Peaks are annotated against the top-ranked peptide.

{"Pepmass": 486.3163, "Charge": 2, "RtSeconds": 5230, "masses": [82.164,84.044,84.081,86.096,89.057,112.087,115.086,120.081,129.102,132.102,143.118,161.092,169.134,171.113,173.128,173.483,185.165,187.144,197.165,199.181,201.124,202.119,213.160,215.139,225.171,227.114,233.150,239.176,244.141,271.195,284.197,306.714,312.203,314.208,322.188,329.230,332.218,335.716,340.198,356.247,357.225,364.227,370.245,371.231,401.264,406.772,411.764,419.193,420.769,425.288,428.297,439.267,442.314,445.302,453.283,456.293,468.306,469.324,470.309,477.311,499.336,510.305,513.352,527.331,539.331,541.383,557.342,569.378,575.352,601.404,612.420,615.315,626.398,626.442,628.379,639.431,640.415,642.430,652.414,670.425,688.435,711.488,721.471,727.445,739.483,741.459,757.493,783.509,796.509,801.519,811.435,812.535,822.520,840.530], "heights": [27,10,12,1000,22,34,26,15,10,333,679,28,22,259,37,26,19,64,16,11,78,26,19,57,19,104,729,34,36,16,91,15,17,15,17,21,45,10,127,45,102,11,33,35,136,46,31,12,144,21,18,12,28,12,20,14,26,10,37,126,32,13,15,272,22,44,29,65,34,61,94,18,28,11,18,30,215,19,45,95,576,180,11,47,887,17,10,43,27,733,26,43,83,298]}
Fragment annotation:
m/z 86.10: imm(L/I)
m/z 112.09: imm(R-NH3)
m/z 132.10: y(1)
m/z 143.12: a(2)
m/z 171.11: b(2)
m/z 173.13: internal LS-CO
m/z 185.17: internal IV-CO
m/z 201.12: internal LS
m/z 213.16: internal IV
m/z 215.14: y(2)-H2O
m/z 233.15: y(2)
m/z 244.14: internal SR
m/z 284.20: b(3)
m/z 314.21: y(3)-H2O
m/z 332.22: y(3)
m/z 335.72: y(6)-H2O++
m/z 357.23: internal LSR
m/z 370.25: b(7)++
m/z 371.23: b(4)
m/z 401.26: y(7)++
m/z 411.76: b(8)-H2O++
m/z 420.77: b(8)++
m/z 445.30: y(4)
m/z 456.29: internal SRIV
m/z 470.31: internal LLSR
m/z 477.31: parent-H2O++
m/z 499.34: a(5)
m/z 510.31: b(5)-NH3
m/z 527.33: b(5)
m/z 601.40: y(5)
m/z 612.42: a(6)
m/z 640.42: b(6)
m/z 670.43: y(6)-H2O
m/z 688.44: y(6)
m/z 711.49: a(7)
m/z 721.47: b(7)-H2O
m/z 739.48: b(7)
m/z 783.51: y(7)-H2O
m/z 801.52: y(7)
m/z 812.54: a(8)
m/z 822.52: b(8)-H2O
m/z 840.53: b(8)
Sequences that fit: {"GLLSRIVTL": "very high"}
Modified residues: none
Explained intensity: 84%
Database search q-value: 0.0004
Source protein: Probable ATP-dependent RNA helicase DHX37 (DHX37, Q8IY37)
Observed mass: 970.618 Da

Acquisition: Source species: Homo sapiens. Recorded for this sample: run type: fraction series; strain: SK-N-MC expressing HLA-A*02:01; material: cells; health: Ewing sarcoma; treatment: interferon gamma; dose: 100 IU/mL; time: 24 h; extract: HLA class I peptides (bb7.2 immunoprecipitation); fraction: 7. Peptides analyzed as is, no protease digest. Run on Orbitrap Fusion, fragmented with HCD.